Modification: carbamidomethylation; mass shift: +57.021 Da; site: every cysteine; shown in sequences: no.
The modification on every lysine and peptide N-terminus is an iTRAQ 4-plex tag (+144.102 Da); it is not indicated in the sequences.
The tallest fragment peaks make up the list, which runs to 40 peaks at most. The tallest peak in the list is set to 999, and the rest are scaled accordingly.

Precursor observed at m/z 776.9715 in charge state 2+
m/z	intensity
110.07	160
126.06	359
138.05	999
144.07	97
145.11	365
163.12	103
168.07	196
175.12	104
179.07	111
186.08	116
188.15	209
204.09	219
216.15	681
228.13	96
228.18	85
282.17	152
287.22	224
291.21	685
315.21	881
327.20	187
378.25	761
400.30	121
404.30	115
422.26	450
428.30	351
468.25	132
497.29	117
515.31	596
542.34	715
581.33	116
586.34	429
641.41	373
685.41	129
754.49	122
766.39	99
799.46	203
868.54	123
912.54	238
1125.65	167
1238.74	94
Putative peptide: AVINVLNVAHSK, probability 0.99
Modified residues: only the fixed ones | Monoisotopic mass: 1551.9340 Da | Intensity explained: 70% | Bonds covered: 11 of 11 | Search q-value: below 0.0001 | Protein match: Dynein axonemal heavy chain 8 (Dnah8, Q91XQ0) | Position in protein: 443-454 | Protein's organism: Mus musculus
Peaks accounted for:
110.07	160	immonium H
126.06	359	?
138.05	999	?
144.07	97	?
145.11	365	whole tag
163.12	103	?
168.07	196	?
175.12	104	?
179.07	111	?
186.08	116	?
188.15	209	a1
204.09	219	?
216.15	681	b1
228.13	96	internal-IN
228.18	85	?
282.17	152	?
287.22	224	a2
291.21	685	y1
315.21	881	b2
327.20	187	internal-VIN
378.25	761	y2
400.30	121	a3
404.30	115	?
422.26	450	?
428.30	351	b3
468.25	132	?
497.29	117	y3-H2O
515.31	596	y3
542.34	715	b4
581.33	116	?
586.34	429	y4
641.41	373	b5
685.41	129	y5
754.49	122	b6
766.39	99	?
799.46	203	y6
868.54	123	b7
912.54	238	y7
1125.65	167	y9
1238.74	94	y10

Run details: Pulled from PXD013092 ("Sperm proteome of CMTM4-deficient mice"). The analysed material came from Mus musculus. Sample details: material: sperm; itraq mix: Cmtm4 knockout and wild type. The proteins had been digested by trypsin. Recorded on Q Exactive.